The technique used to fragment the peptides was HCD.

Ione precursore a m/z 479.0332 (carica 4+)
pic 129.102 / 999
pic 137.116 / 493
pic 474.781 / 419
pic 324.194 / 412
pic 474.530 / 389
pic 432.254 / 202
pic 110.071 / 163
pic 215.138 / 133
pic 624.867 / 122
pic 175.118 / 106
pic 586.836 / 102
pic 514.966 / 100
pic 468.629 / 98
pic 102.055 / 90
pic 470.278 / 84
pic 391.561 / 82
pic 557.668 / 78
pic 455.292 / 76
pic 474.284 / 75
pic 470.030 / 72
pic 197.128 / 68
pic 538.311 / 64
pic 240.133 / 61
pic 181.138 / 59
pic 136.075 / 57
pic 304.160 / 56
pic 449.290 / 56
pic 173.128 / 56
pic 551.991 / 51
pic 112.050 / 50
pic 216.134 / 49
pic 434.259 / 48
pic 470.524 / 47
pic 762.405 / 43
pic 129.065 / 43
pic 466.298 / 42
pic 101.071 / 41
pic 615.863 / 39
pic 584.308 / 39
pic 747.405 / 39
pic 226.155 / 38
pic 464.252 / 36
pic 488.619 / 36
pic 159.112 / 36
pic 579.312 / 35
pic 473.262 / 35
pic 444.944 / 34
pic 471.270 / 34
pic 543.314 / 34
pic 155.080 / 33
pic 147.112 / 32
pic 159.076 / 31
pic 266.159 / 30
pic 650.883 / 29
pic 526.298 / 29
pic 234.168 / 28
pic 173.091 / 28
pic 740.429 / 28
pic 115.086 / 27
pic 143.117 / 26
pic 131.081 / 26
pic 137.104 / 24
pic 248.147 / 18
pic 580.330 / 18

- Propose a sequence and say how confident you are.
  EIKLEKPKGKDSKKER, probability 99%

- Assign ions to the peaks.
    102.06 a1
  175.12 y1
  215.14 a2
  216.13 int(SK)
  226.16 int(KP)
  304.16 y2
  324.19 y5^2
  391.56 y10^3
  432.25 y3
  434.26 y11^3
  466.30 b4-H2O
  474.53 parent-H2O^4
  474.78 parent-H2O^4 isotope
  514.97 y13^3
  526.30 int(PKGKD)
  538.31 y9^2
  557.67 y14^3
  580.33 b15^3
  586.84 y10^2
  624.87 b11-H2O^2
  650.88 y11^2
  762.41 y6

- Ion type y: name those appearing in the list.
  y1, y2, y3, y5, y6, y9, y10, y11, y13 and y14.

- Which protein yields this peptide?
  Nucleolin (NCL, P19338), residues 375 to 390.

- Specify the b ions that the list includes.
  b15.